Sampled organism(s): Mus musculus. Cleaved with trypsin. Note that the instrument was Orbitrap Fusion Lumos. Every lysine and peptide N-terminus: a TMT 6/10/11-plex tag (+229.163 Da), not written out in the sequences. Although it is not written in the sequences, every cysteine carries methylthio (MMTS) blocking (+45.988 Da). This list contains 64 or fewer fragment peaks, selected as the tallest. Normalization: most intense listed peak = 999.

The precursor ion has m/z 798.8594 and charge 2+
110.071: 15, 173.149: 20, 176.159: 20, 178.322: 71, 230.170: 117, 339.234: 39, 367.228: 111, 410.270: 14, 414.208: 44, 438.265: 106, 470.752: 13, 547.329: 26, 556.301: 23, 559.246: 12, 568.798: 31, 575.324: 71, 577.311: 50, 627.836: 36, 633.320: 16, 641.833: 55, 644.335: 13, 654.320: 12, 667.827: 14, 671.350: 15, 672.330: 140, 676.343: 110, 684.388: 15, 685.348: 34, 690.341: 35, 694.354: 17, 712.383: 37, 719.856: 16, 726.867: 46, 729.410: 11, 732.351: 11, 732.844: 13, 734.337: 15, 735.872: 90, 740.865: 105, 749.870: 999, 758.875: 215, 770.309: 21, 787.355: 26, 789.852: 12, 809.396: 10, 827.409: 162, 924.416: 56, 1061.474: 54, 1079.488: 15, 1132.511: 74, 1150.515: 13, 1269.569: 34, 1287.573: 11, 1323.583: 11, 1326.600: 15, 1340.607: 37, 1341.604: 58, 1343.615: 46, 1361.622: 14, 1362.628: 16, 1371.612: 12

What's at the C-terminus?
Glutamate, E.

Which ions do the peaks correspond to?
[(110.071, "imm(H)"), (230.170, "whole tag"), (339.234, "a1"), (367.228, "b1"), (410.270, "a2"), (414.208, "b5^2"), (438.265, "b2"), (470.752, "b6^2"), (547.329, "a3"), (559.246, "y5-98"), (568.798, "b8-17^2"), (575.324, "b3"), (577.311, "b8^2"), (633.320, "b9-17^2"), (641.833, "b9^2"), (672.330, "y6-98"), (676.343, "b10-98^2"), (684.388, "a4"), (712.383, "b4"), (749.870, "precursor-98^2"), (770.309, "y6"), (787.355, "y7-98"), (789.852, "precursor-18^2"), (809.396, "b5-18"), (827.409, "b5"), (924.416, "y8-98"), (1061.474, "y9-98"), (1132.511, "y10-98")]

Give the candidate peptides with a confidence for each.
HAHHDLGRES[+79.9663]E (99%)

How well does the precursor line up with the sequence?
Calculated m/z 798.8595 implies an error of -0.1 ppm.

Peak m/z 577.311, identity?
m/z 577.311: b8^2, the first 8 residues (HAHHDLGR), charge 2+.

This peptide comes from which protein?
Histidine rich calcium binding protein (Hrc, G5E8J6), residues 412 to 422.

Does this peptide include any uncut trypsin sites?
n = 1; after R8.